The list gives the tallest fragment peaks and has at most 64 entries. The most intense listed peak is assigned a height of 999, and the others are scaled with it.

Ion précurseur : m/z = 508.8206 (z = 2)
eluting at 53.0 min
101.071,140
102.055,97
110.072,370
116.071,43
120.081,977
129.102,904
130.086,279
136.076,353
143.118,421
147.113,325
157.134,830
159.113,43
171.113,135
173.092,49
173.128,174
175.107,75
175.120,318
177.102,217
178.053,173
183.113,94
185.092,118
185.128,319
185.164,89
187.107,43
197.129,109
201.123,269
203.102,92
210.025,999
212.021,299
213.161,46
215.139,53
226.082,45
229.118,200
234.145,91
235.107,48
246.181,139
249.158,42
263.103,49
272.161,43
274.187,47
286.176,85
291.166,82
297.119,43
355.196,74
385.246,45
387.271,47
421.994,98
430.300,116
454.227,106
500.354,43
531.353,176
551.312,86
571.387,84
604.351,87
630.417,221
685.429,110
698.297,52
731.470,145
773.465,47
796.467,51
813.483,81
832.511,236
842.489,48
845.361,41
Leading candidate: ALTTVTALVK
ID confidence: very strong, 99%
Modifications: none | Calculated monoisotopic mass: 1015.6277 Da | Intensity explained: 34% | Bonds covered: 7 of 9 | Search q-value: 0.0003 | Order taken from the database: A1-L2, A7-L8
Fragment annotation: 147.113 y1+, 246.181 y2+, 430.300 y4+, 531.353 y5+, 630.417 y6+, 731.470 y7+, 832.511 y8+, 185.128 b2+, 286.176 b3+, 129.102 y1-H2O+, 130.086 y1-NH3+, 157.134 a2+, 272.161 int. VTA, 385.246 int. VTAL

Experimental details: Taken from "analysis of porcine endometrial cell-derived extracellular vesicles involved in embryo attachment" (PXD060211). Sample: Sus scrofa domesticus. Sample conditions: strain: primary endometrial cells; material: extracellular vesicles from cell culture medium; medium: DMEM without fetal bovine serum. Proteolytic enzyme: trypsin. Mass spectrometer used: Q Exactive.